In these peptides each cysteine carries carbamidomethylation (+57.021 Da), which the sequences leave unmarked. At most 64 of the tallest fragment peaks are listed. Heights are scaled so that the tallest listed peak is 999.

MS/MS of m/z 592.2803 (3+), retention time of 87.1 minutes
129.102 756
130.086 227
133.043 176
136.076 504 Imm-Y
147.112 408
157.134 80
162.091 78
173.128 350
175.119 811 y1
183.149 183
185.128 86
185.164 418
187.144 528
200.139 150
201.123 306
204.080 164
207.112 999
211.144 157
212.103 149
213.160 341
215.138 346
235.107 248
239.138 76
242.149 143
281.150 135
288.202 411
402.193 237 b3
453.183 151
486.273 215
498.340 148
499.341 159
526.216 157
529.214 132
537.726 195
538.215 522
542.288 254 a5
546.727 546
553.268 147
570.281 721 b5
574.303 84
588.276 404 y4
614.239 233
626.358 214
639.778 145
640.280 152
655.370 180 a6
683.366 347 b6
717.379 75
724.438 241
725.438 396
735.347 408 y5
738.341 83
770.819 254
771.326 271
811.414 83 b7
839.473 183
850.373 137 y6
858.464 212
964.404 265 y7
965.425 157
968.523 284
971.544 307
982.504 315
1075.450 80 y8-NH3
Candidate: MRNPAIQNDFSYYR [very high]
Mods: none
Calculated mass: 1773.8257 Da
Intensity explained: 26%
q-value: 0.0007
Protein match: CYFIP-related Rac1 interactor A (Cyria, Q8BHZ0)
Observed mass: 1773.819 Da

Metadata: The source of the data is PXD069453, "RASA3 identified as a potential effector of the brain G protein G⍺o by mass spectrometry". Organism: Mus musculus. Experimental condition: material: whole brain lysate immunoprecipitate; treatment: anti-Gαo IP, GDP; dose: 100 µM nucleotide; extract: gel plug in-gel tryptic digest. The protease here was trypsin. These spectra were measured on Q Exactive Plus.